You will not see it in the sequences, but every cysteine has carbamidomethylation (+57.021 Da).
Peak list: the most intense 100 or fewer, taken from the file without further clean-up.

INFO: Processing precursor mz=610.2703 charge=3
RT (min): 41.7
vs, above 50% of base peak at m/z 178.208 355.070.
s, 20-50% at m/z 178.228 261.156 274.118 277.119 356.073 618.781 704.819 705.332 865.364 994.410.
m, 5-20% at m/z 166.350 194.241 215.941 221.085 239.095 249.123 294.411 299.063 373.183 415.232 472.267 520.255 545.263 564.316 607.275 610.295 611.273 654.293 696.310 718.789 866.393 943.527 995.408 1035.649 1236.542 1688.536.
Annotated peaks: 261.156 y2 +NK | 520.255 y4 +MQ | 705.332 y6 +GQ | 865.364 y7 +C | 994.410 y8 +E | 1236.542 y9 +K(+114.04) | 618.781 y9++ | 654.293 y10++ +A | 704.819 y11++ +T | 696.310 y11-NH3++ | 274.118 b3-H2O | 249.123 internal-FE-CO | 277.119 internal-FE | 415.232 internal-TAK(+114.04) | 995.408 y8 iso1
Top candidate: GSFETAK(+114.04)ECGQMQNK (prob. 99%)
PTMs: a diglycine remnant of ubiquitin on K7 | Error: +0.6 ppm | Matched intensity: 45% | Bond coverage: 8 of 14 | Species: Homo sapiens | Observed mass: 1827.789 Da | Order taken from the database: G1-E4, G10-Q11, M12-Q13, N14-K15

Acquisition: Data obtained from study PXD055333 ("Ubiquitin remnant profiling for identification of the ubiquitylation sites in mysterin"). The sample was taken from Homo sapiens. Sample conditions: strain: HEK293T; material: cells; genotype: mysterin wild type overexpression; extract: K-ε-GG ubiquitin remnant peptide enrichment. Peptides were produced with trypsin as the protease. Fragmentation was carried out by HCD, with Orbitrap Fusion Lumos as the instrument.